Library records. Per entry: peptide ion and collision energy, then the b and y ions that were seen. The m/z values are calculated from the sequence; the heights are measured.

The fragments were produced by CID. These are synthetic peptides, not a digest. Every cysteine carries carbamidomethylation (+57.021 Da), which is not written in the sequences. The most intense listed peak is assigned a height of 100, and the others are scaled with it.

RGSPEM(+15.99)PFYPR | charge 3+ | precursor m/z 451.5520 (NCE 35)
214.130, int 3 [b(2)];
272.172, int 2 [y(2)];
301.162, int 9 [b(3)];
337.650, int 100 [b(6)^2+];
340.182, int 43 [y(5)^2+];
386.176, int 2 [b(7)^2+];
398.215, int 3 [b(4)];
413.699, int 9 [y(6)^2+];
435.235, int 9 [y(3)];
459.711, int 4 [b(8)^2+];
478.221, int 2 [y(7)^2+];
527.257, int 11 [b(5)];
541.242, int 2 [b(9)^2+];
582.303, int 2 [y(4)];
674.293, int 30 [b(6)];
679.356, int 60 [y(5)]

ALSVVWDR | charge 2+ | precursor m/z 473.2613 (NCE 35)
175.119, int 10 [y(1)];
185.128, int 23 [b(2)];
272.160, int 9 [b(3)];
290.146, int 9 [y(2)];
371.229, int 16 [b(4)];
381.201, int 13 [y(6)^2+];
437.743, int 2 [y(7)^2+];
575.294, int 63 [y(4)];
656.377, int 6 [b(6)];
674.362, int 15 [y(5)];
761.394, int 100 [y(6)];
771.404, int 4 [b(7)]

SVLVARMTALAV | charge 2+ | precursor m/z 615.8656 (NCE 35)
189.123, int 5 [y(2)];
300.192, int 2 [b(3)];
302.207, int 4 [y(3)];
373.245, int 9 [y(4)];
399.260, int 2 [b(4)];
465.265, int 5 [b(9)^2+];
470.297, int 2 [b(5)];
474.292, int 2 [y(5)];
521.807, int 24 [b(10)^2+];
522.815, int 13 [y(10)^2+];
557.326, int 100 [b(11)^2+];
626.398, int 2 [b(6)];
757.439, int 3 [b(7)];
761.434, int 2 [y(7)];
832.471, int 5 [y(8)];
858.487, int 22 [b(8)];
929.524, int 16 [b(9)];
931.539, int 3 [y(9)];
1042.608, int 24 [b(10)];
1044.623, int 2 [y(10)];
1113.645, int 2 [b(11)]

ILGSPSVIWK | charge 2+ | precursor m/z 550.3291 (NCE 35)
227.175, int 28 [b(2)];
284.197, int 3 [b(3)];
333.192, int 5 [y(2)];
371.229, int 13 [b(4)];
408.734, int 2 [y(7)^2+];
437.245, int 2 [y(8)^2+];
446.276, int 2 [y(3)];
468.282, int 2 [b(5)];
493.787, int 5 [y(9)^2+];
632.377, int 1 [y(5)];
654.382, int 2 [b(7)];
729.429, int 40 [y(6)];
767.466, int 3 [b(8)];
816.461, int 5 [y(7)];
873.483, int 100 [y(8)];
953.545, int 2 [b(9)];
986.567, int 5 [y(9)]

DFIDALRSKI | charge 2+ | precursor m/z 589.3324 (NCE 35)
260.197, int 3 [y(2)];
263.103, int 53 [b(2)];
344.229, int 8 [y(6)^2+];
347.229, int 8 [y(3)];
376.187, int 14 [b(3)];
401.743, int 12 [y(7)^2+];
458.285, int 65 [y(8)^2+];
459.738, int 3 [b(8)^2+];
491.214, int 18 [b(4)];
503.330, int 26 [y(4)];
523.785, int 31 [b(9)^2+];
531.819, int 71 [y(9)^2+];
562.251, int 24 [b(5)];
616.414, int 29 [y(5)];
675.335, int 7 [b(6)];
687.451, int 55 [y(6)];
802.478, int 100 [y(7)];
831.436, int 29 [b(7)];
915.562, int 31 [y(8)];
918.468, int 16 [b(8)];
1046.563, int 14 [b(9)]

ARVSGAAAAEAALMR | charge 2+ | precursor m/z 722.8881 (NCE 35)
228.146, int 8 [b(2)];
306.159, int 4 [y(2)];
307.174, int 2 [b(7)^2+];
327.214, int 4 [b(3)];
342.693, int 6 [b(8)^2+];
378.212, int 7 [b(9)^2+];
381.202, int 2 [y(7)^2+];
414.246, int 5 [b(4)];
419.243, int 8 [y(3)];
442.733, int 23 [b(10)^2+];
471.267, int 4 [b(5)];
478.251, int 19 [b(11)^2+];
490.281, int 11 [y(4)];
513.770, int 10 [b(12)^2+];
516.269, int 3 [y(11)^2+];
542.305, int 9 [b(6)];
561.318, int 100 [y(5)];
570.312, int 4 [b(13)^2+];
609.319, int 4 [y(13)^2+];
613.342, int 12 [b(7)];
635.832, int 4 [b(14)^2+];
684.379, int 22 [b(8)];
687.370, int 16 [y(14)^2+];
690.360, int 29 [y(6)];
755.416, int 17 [b(9)];
761.397, int 31 [y(7)];
832.435, int 47 [y(8)];
884.458, int 96 [b(10)];
903.472, int 56 [y(9)];
955.496, int 20 [b(11)];
974.509, int 22 [y(10)];
1026.533, int 55 [b(12)];
1031.530, int 43 [y(11)];
1118.562, int 60 [y(12)];
1139.617, int 35 [b(13)];
1217.631, int 70 [y(13)];
1270.657, int 53 [b(14)]